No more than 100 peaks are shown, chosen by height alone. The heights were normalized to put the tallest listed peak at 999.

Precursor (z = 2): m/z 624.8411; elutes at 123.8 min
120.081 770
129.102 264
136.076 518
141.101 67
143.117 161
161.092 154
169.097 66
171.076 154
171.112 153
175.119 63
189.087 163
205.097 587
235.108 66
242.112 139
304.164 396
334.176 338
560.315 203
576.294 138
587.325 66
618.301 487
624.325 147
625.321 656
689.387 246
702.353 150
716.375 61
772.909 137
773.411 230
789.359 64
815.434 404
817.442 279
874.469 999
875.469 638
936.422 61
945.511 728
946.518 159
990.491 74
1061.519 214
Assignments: 120.081 immonium F, 143.117 int VA-CO, 171.112 int VA, 175.119 y1, 205.097 b2, 304.164 b3, 560.315 y5, 817.442 y8, 874.469 y9, 875.469 y9+i, 945.511 y10, 946.518 y10+i
Putative IDs:
1) FGVAGGSLASNIR: 99%
Share of listed intensity explained: 50%
Bonds covered: 6 of 12
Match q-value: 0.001
Neutral mass: 1247.668 Da
Order not fixed by the main ion series: F1-G2, G6-L8, A9-I12

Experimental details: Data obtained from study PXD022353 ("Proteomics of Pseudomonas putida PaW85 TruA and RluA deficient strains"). The biological material was derived from Pseudomonas putida KT2440. Experimental condition: strain: PaW85 (KT2440 isogenic); material: whole cells; genotype: truA deletion; medium: M9 glucose + casamino acids; time: mid-log phase. Digestion enzyme: trypsin. Acquisition instrument: LTQ Orbitrap XL.